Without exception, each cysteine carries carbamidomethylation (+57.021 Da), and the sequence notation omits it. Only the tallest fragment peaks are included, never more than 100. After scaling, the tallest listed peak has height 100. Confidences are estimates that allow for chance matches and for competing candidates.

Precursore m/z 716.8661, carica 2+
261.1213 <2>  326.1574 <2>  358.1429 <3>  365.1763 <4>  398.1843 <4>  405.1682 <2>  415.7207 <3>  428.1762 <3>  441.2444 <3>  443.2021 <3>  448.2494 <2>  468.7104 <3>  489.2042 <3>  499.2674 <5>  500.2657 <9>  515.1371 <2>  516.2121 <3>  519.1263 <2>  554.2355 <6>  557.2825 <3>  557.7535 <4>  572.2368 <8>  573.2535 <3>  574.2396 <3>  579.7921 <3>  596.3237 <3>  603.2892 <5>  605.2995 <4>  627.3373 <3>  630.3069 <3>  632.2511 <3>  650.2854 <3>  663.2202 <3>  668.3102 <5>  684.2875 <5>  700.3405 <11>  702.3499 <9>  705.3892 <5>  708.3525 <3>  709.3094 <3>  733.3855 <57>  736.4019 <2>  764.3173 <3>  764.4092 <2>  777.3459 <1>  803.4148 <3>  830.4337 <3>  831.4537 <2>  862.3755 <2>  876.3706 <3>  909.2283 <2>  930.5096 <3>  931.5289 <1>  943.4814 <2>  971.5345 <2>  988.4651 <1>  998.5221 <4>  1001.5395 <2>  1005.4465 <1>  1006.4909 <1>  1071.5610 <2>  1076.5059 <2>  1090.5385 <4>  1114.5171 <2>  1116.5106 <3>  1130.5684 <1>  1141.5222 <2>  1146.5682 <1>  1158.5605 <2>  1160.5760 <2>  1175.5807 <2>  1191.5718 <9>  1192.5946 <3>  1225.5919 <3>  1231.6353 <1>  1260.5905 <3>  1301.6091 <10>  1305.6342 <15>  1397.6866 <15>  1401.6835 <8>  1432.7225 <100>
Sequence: GVWRPHPPACQK
Reliability: 99%
Mods: only the fixed ones
Error: -1.2 ppm
Share of listed intensity explained: 50%
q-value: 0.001
Protein: Zona pellucida sperm-binding protein 3 receptor (Zp3r, Q60736)
Protein positions: 209-220
Stretches of unproven order: G1-W3, P8-A9, Q11-K12
Ion assignments: y5+ = 603.2892; y6+ = 700.3405; y9+ = 1090.5385; b4+ = 499.2674; b5+ = 596.3237; b6+ = 733.3855; b7+ = 830.4337; b7++ = 415.7207; b9+ = 998.5221; b10+ = 1158.5605; b10++ = 579.7921; y4-NH3+ = 489.2042; y10-NH3++ = 630.3069; b10-NH3+ = 1141.5222; a6+ = 705.3892; prec-NH3++ = 708.3525; prec+ = 1432.7225; PPACQ internal = 554.2355

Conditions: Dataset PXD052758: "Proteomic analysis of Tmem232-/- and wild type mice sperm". Sample from Mus musculus. The sample: material: sperm from caudal epididymis; time: 8 weeks old; multiplexed genotypes: Tmem232 knockout and wild type. The protein sample was treated with trypsin for digestion. Analysis was carried out on timsTOF Pro. Where isotope peaks gave a fragment's charge, it was converted to its singly charged m/z.